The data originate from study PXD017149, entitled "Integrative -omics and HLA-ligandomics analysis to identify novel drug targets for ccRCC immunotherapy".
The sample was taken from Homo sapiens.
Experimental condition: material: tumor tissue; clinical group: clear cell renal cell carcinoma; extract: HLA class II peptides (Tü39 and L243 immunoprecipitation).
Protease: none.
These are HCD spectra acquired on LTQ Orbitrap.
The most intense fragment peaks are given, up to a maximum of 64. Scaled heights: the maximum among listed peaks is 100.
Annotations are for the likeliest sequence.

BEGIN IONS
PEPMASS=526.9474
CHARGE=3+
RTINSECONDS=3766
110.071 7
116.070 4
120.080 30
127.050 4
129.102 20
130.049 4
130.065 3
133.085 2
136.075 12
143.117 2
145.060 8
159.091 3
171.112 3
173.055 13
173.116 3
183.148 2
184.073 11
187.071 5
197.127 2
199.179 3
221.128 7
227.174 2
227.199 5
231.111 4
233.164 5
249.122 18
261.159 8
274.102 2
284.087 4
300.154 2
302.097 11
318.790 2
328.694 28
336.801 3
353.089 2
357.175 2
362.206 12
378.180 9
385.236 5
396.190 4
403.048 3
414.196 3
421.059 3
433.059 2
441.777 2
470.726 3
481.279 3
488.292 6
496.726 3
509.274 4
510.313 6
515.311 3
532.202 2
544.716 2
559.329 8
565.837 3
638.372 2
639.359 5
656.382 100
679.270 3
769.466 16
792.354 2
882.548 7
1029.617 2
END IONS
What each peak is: y4 at 488.292 | y5 at 559.329 | y6 at 656.382 | y6^2 at 328.694 | y7 at 769.466 | y7^2 at 385.236 | y8 at 882.548 | y8^2 at 441.777 | y9 at 1029.617 | y9^2 at 515.311 | y10^2 at 565.837 | b2 at 173.055 | b3 at 302.097 | y1-NH3 at 130.049 | b3-H2O at 284.087 | b5-H2O at 532.202 | b6-H2O at 679.270 | b7-H2O at 792.354 | a2 at 145.060 | a3 at 274.102 | internal GE at 187.071 | internal LL-CO at 199.179 | internal FT-CO at 221.128 | internal LL at 227.174 | internal FT-H2O at 231.111 | internal FL-CO at 233.164 | internal FT at 249.122 | internal FL at 261.159 | internal TFL at 362.206 | internal FTF-H2O at 378.180 | internal FTF at 396.190 | internal FTFL at 509.274 | internal PAGRK at 510.313 | immonium F at 120.080
Proposed sequence: DGEFTFLLPAGRKQ (confidence 99%)
Elemental formula: C72H111N19O21; Theoretical neutral mass: 1577.8202 Da; Precursor mass error: +0.1 ppm; Protein: Transmembrane emp24 domain-containing protein 1 (TMED1, Q13445); Protein positions: 31-44; Order not fixed by the main ion series: D1-G2, G11-Q14